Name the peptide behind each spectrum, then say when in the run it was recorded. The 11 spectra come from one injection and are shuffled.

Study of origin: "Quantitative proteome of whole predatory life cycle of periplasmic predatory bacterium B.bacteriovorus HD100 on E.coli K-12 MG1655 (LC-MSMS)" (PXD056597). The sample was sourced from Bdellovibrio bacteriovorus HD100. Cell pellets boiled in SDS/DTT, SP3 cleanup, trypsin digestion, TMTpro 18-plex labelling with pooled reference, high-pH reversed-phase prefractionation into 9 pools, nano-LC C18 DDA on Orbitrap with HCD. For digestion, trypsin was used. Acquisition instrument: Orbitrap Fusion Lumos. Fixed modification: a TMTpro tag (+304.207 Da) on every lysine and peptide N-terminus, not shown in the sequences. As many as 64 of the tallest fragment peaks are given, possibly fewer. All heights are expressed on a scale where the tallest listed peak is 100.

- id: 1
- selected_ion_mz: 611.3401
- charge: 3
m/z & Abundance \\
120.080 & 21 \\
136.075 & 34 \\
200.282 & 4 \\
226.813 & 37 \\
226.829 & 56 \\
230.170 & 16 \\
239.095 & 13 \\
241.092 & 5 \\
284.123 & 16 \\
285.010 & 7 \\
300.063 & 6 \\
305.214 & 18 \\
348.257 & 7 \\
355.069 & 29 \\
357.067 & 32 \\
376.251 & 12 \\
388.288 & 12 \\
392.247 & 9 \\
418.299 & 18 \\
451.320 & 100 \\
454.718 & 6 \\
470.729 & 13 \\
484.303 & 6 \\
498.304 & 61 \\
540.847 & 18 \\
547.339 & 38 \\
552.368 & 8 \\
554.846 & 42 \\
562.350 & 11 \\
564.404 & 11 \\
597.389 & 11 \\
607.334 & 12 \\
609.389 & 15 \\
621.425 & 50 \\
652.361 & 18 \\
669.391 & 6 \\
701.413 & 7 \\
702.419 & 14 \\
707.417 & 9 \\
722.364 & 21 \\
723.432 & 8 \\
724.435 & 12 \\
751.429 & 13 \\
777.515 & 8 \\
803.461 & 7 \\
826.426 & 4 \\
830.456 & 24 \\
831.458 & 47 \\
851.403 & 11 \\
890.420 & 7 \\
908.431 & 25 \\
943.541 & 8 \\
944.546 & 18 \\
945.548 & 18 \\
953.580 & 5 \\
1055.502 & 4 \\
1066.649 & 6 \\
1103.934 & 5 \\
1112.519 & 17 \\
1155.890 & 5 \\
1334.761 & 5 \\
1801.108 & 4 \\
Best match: SSQDEGFGVGLK
ID confidence: 99%
Alternatives: n/a
Matched peaks:
mz,ion
451.320,y(1)
621.425,y(3)
908.431,b(6)
722.364,b(4)
120.080,immonium F
305.214,whole tag
1112.519,b(8)
607.334,b(3)
564.404,y(2)
851.403,b(5)
392.247,b(1)
777.515,y(5)
890.420,b(6)-18
1055.502,b(7)
Eluted at 64.7 min

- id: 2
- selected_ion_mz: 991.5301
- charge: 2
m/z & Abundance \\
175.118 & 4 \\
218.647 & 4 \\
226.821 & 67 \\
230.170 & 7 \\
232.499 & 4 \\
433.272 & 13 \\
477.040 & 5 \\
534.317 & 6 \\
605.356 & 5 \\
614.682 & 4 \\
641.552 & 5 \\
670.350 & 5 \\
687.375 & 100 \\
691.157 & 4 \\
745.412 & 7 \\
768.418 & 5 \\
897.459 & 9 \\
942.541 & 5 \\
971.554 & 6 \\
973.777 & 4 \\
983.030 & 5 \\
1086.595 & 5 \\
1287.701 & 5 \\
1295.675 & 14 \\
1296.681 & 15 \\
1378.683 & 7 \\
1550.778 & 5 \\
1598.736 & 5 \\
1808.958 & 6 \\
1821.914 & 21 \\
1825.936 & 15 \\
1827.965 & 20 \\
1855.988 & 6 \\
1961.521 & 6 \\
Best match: QTAYELGLDPASLSGR
ID confidence: 99%
Alternatives: n/a
Matched peaks:
mz,ion
687.375,y(7)
1296.681,b(9) iso1
1295.675,b(9)
433.272,b(1)
897.459,b(5)
534.317,b(2)
605.356,b(3)
670.350,y(7)-17
768.418,b(4)
175.118,y(1)
Eluted at 72.6 min

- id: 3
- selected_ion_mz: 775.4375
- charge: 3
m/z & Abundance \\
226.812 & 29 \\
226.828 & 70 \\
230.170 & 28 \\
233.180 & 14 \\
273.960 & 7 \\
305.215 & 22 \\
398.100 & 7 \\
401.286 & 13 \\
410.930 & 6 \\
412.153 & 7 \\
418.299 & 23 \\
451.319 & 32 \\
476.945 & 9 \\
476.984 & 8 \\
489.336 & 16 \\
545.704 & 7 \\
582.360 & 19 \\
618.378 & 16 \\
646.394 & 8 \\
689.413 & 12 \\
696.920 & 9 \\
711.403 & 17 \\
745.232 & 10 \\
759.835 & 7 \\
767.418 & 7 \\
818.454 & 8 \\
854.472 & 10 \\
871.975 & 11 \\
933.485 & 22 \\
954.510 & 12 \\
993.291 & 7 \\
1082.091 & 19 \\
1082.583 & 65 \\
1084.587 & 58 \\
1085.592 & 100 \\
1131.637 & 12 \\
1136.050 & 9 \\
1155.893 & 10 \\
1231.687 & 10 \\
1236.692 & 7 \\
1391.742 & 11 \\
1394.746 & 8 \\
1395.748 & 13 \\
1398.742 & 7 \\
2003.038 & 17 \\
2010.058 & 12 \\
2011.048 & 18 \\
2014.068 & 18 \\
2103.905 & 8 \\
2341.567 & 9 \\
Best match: LAEAEDTFKEMK
ID confidence: 99%
Alternatives: n/a
Matched peaks:
mz,ion
451.319,y(1)
418.299,b(1)
305.215,whole tag
933.485,b(6)
582.360,y(2)
711.403,y(3)
489.336,b(2)
618.378,b(3)
689.413,b(4)
871.975,b(10)^2+
818.454,b(5)
Eluted at 75.5 min

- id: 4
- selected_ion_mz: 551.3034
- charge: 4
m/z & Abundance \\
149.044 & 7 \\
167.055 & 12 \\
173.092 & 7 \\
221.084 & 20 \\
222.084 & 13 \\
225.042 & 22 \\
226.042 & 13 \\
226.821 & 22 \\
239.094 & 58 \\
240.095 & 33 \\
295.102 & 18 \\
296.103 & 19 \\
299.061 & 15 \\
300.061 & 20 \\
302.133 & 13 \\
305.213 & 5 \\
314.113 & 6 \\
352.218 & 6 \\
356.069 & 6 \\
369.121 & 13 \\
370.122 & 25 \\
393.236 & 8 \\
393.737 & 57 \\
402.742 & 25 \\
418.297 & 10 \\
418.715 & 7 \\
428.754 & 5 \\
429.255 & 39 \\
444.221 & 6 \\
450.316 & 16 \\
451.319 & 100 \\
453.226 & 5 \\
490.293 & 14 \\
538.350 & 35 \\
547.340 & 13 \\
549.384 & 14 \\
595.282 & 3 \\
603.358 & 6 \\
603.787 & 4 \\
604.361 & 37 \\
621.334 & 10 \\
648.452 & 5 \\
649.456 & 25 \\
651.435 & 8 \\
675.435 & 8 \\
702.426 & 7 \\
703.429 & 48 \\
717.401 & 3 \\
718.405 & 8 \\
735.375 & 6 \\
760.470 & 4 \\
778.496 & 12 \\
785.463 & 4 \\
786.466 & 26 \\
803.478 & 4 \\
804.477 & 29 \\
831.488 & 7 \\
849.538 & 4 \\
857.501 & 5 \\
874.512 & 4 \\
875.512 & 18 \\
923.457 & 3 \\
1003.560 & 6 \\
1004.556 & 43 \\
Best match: GQMNTSAETIDVLSK
ID confidence: 99%
Alternatives: n/a
Matched peaks:
mz,ion
451.319,y(1)
538.350,y(2)
490.293,b(2)
621.334,b(3)
651.435,y(3)
735.375,b(4)
305.213,whole tag
923.457,b(6)
Likely also present: LEGVTAEVVK/3 at m/z 551.67, with b(2) 547.340, b(3) 604.361, y(3) 649.456, b(4) 703.429, y(4) 778.496, b(5) 804.477, y(5) 849.538, b(6) 875.512, b(7) 1004.556
Eluted at 69.7 min

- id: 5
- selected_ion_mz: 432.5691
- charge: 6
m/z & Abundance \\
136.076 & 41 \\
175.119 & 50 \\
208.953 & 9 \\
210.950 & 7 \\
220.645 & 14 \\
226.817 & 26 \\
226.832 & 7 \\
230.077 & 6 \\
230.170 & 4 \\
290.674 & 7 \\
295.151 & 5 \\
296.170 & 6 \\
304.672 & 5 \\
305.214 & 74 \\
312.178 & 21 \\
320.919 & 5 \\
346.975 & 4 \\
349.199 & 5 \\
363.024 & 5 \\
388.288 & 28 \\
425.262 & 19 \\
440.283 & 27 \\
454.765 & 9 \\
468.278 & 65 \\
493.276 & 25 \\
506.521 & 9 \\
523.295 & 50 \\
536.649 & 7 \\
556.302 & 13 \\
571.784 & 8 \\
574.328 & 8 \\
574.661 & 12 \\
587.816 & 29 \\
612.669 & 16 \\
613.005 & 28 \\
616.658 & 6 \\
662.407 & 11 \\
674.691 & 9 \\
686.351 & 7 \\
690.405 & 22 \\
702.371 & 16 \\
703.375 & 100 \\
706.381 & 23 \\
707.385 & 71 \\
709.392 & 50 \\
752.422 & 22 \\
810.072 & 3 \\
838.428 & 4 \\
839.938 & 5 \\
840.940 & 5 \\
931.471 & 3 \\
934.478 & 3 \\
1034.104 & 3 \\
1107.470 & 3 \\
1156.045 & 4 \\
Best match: YTGEDNKEHRPVMLHR
ID confidence: 99%
Alternatives: n/a
Matched peaks:
mz,ion
305.214,whole tag
468.278,b(1)
523.295,y(8)^2+
175.119,y(1)
136.076,immonium Y
587.816,y(9)^2+
613.005,y(12)^3+ iso1
440.283,a(1)
752.422,y(6)
312.178,y(2)
425.262,y(3)
612.669,y(12)^3+
556.302,y(4)
574.661,y(11)^3+ iso1
454.765,y(7)^2+
674.691,y(14)^3+
574.328,y(11)^3+
295.151,y(2)-17
349.199,y(8)^3+
Eluted at 38.9 min

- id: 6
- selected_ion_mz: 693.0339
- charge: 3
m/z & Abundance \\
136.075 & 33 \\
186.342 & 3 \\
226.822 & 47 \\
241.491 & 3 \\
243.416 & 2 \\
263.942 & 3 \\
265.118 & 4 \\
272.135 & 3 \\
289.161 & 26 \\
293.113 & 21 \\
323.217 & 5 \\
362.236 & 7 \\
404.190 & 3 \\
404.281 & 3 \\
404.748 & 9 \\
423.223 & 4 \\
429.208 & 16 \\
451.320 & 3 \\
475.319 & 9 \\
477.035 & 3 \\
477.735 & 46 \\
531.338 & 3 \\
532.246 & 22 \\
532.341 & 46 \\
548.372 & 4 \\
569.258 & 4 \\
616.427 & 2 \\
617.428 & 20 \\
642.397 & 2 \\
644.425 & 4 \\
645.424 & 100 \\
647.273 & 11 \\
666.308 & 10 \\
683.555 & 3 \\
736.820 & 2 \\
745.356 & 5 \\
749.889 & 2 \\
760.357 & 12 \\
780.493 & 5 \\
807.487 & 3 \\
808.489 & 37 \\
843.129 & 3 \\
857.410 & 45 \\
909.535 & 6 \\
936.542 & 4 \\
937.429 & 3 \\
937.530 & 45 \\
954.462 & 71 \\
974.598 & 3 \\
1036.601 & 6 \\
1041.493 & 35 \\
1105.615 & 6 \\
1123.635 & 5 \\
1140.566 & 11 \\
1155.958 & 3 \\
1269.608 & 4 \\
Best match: GIGIYEVSPPLDQDNR
ID confidence: 99%
Alternatives: n/a
Matched peaks:
mz,ion
645.424,b(4)
954.462,y(8)
477.735,y(8)^2+
532.341,b(3)
937.530,b(6)
857.410,y(7)
808.489,b(5)
1041.493,y(9)
136.075,immonium Y
289.161,y(2)
532.246,y(4)
293.113,int(YE)
617.428,a(4)
429.208,y(7)^2+
760.357,y(6)
647.273,y(5)
1140.566,y(10)
666.308,int(PPLDQD)
475.319,b(2)
362.236,b(1)
1036.601,b(7)
1105.615,b(8)-18
909.535,a(6)
1123.635,b(8)
780.493,a(5)
1269.608,y(11)
569.258,int(PLDQD)
265.118,int(YE-28)
423.223,int(PPLD)
937.429,y(8)-17
272.135,y(2)-17
404.190,y(3)
Eluted at 72.8 min

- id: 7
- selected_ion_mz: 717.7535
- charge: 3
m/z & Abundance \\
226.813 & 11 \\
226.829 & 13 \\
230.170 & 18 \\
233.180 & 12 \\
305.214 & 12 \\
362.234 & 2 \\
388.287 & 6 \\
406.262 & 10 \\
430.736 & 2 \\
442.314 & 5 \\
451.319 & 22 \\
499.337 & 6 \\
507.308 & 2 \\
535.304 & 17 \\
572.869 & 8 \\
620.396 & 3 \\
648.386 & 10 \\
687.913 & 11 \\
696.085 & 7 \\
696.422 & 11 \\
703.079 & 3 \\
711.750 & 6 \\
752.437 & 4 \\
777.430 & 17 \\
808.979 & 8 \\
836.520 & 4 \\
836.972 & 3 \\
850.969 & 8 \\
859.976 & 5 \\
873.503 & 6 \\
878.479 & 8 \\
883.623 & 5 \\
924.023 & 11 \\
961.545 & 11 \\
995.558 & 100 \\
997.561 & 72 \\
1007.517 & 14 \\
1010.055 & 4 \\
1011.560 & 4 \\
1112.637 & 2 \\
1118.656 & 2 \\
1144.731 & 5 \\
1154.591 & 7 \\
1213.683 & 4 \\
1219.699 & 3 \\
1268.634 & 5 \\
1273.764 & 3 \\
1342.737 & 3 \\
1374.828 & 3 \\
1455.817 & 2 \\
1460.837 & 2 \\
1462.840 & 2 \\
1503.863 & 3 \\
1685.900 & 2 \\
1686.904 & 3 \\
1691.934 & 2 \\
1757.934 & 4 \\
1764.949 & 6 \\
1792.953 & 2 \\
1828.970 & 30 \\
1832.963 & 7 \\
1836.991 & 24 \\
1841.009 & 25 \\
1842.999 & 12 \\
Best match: TELETEFNKK
ID confidence: 99%
Alternatives: n/a
Matched peaks:
mz,ion
451.319,y(1)
777.430,b(4)
535.304,b(2)
1007.517,b(6)
305.214,whole tag
687.913,y(6)^2+
406.262,b(1)
648.386,b(3)
850.969,b(9)^2+
878.479,b(5)
572.869,y(4)^2+
808.979,y(8)^2+
1154.591,b(7)
873.503,y(9)^2+
499.337,y(3)^2+
711.750,prec-18^3+
1144.731,y(4)
883.623,y(2)
1268.634,b(8)
442.314,y(2)^2+
752.437,y(7)^2+
620.396,a(3)
1273.764,y(5)
1374.828,y(6)
1503.863,y(7)
507.308,a(2)
Eluted at 61.2 min

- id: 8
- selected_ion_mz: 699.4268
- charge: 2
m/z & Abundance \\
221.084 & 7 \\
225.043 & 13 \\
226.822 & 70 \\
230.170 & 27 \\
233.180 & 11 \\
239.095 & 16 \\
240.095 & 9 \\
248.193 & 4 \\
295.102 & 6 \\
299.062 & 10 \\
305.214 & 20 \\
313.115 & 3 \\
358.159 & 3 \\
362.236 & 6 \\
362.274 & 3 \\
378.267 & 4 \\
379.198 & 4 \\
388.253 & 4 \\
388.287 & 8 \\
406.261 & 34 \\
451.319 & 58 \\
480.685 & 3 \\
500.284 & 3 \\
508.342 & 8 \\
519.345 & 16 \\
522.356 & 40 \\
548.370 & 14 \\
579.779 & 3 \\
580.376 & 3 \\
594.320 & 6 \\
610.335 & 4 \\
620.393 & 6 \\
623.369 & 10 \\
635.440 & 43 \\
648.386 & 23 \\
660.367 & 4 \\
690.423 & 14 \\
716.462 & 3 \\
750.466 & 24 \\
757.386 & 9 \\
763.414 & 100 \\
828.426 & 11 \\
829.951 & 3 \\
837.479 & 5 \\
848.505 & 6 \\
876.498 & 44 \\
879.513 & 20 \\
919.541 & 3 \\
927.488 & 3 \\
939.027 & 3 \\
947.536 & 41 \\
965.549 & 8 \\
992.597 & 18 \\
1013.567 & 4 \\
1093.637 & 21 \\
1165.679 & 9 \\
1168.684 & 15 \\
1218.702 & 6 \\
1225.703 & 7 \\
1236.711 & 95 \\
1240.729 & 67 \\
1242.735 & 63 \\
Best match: TLEDIAK
ID confidence: 99%
Alternatives: n/a
Matched peaks:
mz,ion
763.414,b(4)
451.319,y(1)
876.498,b(5)
635.440,y(3)
947.536,b(6)
522.356,y(2)
406.261,b(1)
750.466,y(4)
648.386,b(3)
305.214,whole tag
879.513,y(5)
992.597,y(6)
519.345,b(2)
690.423,prec-18^2+
848.505,a(5)
620.393,a(3)
378.267,a(1)
358.159,int(LED)
919.541,a(6)
Eluted at 61.6 min

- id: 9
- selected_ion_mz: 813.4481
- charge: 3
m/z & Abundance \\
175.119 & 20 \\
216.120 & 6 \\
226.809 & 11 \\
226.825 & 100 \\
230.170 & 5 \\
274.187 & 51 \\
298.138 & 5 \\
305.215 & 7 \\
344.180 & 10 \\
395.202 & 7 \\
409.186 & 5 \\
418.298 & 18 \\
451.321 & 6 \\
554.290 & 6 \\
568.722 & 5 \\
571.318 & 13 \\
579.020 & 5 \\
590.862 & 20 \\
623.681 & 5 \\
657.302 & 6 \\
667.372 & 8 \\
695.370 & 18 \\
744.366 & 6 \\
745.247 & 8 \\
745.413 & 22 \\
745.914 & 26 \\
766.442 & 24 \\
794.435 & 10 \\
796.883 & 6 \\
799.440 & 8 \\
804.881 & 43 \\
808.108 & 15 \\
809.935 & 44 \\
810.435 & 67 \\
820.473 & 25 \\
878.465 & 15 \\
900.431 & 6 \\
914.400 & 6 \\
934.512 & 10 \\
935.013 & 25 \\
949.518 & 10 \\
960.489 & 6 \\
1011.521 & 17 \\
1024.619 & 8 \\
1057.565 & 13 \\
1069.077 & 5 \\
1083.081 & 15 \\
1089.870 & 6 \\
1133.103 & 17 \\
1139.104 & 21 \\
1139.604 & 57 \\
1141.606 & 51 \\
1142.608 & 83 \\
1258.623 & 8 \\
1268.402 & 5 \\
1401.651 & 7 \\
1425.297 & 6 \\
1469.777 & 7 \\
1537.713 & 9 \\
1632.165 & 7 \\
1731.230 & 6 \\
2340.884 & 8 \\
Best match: LTSVDEHGDRLNIIPAEVR
ID confidence: 99%
Alternatives: n/a
Matched peaks:
mz,ion
810.435,y(14)^2+ iso1
274.187,y(2)
809.935,y(14)^2+
745.914,y(13)^2+ iso1
820.473,b(5)
745.413,y(13)^2+
590.862,y(10)^2+
175.119,y(1)
418.298,b(1)
1083.081,b(17)^2+
571.318,y(5)
934.512,b(14)^2+
949.518,b(6)
1024.619,y(9)
1258.623,b(9)
667.372,y(6)-17
305.215,whole tag
554.290,y(5)-17
298.138,int(PAE)
Eluted at 67.0 min

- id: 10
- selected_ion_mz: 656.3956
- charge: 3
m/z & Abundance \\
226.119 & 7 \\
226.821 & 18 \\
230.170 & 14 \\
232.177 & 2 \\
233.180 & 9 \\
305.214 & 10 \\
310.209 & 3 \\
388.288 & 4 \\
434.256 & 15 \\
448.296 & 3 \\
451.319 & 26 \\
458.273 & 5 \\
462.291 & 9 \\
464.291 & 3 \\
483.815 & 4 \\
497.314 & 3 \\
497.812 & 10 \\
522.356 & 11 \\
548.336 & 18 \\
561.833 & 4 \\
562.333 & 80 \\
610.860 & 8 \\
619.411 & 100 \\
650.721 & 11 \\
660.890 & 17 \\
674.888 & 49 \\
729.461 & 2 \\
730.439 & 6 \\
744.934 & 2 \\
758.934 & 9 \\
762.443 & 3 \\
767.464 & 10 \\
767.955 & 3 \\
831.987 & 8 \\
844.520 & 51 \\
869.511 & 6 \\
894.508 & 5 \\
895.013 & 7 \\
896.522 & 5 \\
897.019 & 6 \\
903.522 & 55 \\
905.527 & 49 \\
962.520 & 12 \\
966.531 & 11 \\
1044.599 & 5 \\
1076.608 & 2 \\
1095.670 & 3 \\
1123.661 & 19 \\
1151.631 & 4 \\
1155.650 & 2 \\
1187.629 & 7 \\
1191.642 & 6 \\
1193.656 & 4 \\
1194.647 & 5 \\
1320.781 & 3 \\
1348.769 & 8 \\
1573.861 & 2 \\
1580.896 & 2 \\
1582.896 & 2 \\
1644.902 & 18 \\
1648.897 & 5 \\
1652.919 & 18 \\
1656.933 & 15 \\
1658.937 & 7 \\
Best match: EGKAEPQPAK
ID confidence: 99%
Alternatives: n/a
Matched peaks:
mz,ion
619.411,y(3)
562.333,b(5)^2+
844.520,y(5)
674.888,b(7)^2+
451.319,y(1)
1123.661,b(5)
434.256,b(1)
650.721,prec-17^3+
522.356,y(2)
767.464,y(9)^2+
305.214,whole tag
497.812,b(4)^2+
758.934,b(9)^2+
462.291,b(3)^2+
1348.769,b(7)
610.860,b(6)^2+
226.119,int(PQ)
730.439,y(4)-17
1044.599,y(7)
1095.670,a(5)
1320.781,a(7)
310.209,y(3)^2+
729.461,y(4)-18
Eluted at 39.7 min

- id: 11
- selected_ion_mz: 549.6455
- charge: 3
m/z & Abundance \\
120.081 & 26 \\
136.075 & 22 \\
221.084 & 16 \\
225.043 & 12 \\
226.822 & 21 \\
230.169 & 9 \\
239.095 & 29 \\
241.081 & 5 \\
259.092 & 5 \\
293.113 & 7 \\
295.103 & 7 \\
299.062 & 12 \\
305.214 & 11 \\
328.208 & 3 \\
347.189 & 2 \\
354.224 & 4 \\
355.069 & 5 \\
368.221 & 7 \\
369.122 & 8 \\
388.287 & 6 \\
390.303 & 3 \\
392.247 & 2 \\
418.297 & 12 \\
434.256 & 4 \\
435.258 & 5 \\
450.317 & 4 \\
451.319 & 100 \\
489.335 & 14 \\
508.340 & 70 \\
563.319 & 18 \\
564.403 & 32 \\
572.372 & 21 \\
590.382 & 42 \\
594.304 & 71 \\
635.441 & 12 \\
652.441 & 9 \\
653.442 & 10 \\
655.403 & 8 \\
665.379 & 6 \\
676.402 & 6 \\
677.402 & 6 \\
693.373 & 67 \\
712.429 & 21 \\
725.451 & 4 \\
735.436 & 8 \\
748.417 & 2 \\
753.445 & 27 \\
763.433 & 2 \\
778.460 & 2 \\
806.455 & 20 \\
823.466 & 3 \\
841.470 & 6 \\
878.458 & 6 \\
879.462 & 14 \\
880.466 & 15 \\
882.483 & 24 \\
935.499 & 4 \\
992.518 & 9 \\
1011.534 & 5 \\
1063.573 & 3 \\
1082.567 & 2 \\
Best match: SSDVLEGFGK
ID confidence: 99%
Alternatives: n/a
Matched peaks:
mz,ion
451.319,y(1)
594.304,b(3)
508.340,y(2)
693.373,b(4)
120.081,immonium F
712.429,y(4)
806.455,b(5)
305.214,whole tag
992.518,b(7)
655.403,y(3)
841.470,y(5)
665.379,a(4)
935.499,b(6)
823.466,y(5)-18
328.208,y(3)^2+
778.460,a(5)
392.247,b(1)
Eluted at 70.2 min